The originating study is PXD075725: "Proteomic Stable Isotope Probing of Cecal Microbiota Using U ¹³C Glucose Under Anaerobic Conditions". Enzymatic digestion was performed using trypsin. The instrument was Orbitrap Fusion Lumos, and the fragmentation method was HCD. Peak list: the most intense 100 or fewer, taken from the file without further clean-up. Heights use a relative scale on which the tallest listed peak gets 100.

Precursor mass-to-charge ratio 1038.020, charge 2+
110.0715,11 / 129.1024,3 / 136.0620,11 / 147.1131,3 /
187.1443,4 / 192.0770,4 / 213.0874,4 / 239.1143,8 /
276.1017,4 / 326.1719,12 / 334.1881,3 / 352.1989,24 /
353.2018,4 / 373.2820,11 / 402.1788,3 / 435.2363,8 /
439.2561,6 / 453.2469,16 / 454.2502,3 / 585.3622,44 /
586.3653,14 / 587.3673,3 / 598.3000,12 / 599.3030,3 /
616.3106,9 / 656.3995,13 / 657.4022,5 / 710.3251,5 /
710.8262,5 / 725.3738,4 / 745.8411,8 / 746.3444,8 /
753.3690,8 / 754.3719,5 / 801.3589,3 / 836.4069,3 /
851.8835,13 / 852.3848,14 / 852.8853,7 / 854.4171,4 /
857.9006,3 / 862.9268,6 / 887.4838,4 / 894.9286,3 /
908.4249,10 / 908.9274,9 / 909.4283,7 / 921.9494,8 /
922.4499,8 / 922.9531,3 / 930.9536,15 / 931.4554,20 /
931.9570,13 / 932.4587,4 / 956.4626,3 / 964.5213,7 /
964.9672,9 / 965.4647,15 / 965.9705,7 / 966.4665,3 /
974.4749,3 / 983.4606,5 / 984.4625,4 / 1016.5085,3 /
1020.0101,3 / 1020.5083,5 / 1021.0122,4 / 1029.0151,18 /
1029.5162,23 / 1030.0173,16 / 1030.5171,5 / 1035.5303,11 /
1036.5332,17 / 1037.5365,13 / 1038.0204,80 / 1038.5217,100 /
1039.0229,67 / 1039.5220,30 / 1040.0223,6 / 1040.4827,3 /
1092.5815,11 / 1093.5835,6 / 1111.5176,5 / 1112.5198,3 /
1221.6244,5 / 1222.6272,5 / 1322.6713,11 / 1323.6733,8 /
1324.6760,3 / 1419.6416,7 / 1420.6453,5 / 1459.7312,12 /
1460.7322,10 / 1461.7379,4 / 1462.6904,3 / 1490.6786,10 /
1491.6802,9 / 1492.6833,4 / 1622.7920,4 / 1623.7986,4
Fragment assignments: 147.1131 y1 | 373.2820 y3 | 585.3622 y5 | 656.3995 y6 | 964.5213 y10 | 1092.5815 y12 | 1221.6244 y13 | 1322.6713 y14 | 1459.7312 y15 | 1622.7920 y16 | 930.9536 y18^2 | 352.1989 b3 | 453.2469 b4 | 616.3106 b5 | 753.3690 b6 | 854.4171 b7 | 983.4606 b8 | 1040.4827 b9 | 1111.5176 b10 | 1419.6416 b14 | 710.3251 b14^2 | 1490.6786 b15 | 745.8411 b15^2 | 851.8835 b17^2 | 908.4249 b18^2 | 964.9672 b19^2 | 129.1024 y1-H2O | 921.9494 y18-H2O^2 | 334.1881 b3-H2O | 435.2363 b4-H2O | 598.3000 b5-H2O | 836.4069 b7-H2O | 187.1443 a2 | 725.3738 a6 | 1462.6904 a15 | 1029.0151 precursor-H2O^2 | 1038.0204 precursor^2 | 213.0874 int PD | 239.1143 int HT | 326.1719 int PDL | 402.1788 int HTY | 439.2561 int PDLL | 110.0715 imm(H) | 353.2018 b3 M+1 | 454.2502 b4 M+1 | 586.3653 y5 M+1 | 587.3673 y5 M+2 | 599.3030 b5-H2O M+1 | 657.4022 y6 M+1 | 710.8262 b14^2 M+1 | 746.3444 b15^2 M+1 | 754.3719 b6 M+1 | 852.3848 b17^2 M+1 | 852.8853 b17^2 M+2 | 908.9274 b18^2 M+1 | 909.4283 b18^2 M+2 | 922.4499 y18-H2O^2 M+1 | 922.9531 y18-H2O^2 M+2 | 931.4554 y18^2 M+1 | 931.9570 y18^2 M+2 | 932.4587 y18^2 M+3 | 965.4647 b19^2 M+1 | 965.9705 b19^2 M+2 | 966.4665 b19^2 M+3 | 984.4625 b8 M+1 | 1029.5162 precursor-H2O^2 M+1 | 1030.0173 precursor-H2O^2 M+2 | 1030.5171 precursor-H2O^2 M+3 | 1038.5217 precursor^2 M+1 | 1039.0229 precursor^2 M+2 | 1039.5220 precursor^2 M+3 | 1093.5835 y12 M+1 | 1112.5198 b10 M+1 | 1222.6272 y13 M+1 | 1323.6733 y14 M+1 | 1324.6760 y14 M+2 | 1420.6453 b14 M+1 | 1460.7322 y15 M+1 | 1461.7379 y15 M+2 | 1491.6802 b15 M+1 | 1492.6833 b15 M+2 | 1623.7986 y16 M+1
Best candidate: TIHTYHTEGAGGGHAPDLLK
Probability correct: 0.99
Chemical formula: C91H139N27O29; Intensity explained: 90%; Bonds covered: 14 of 19; Observed mass: 2074.025 Da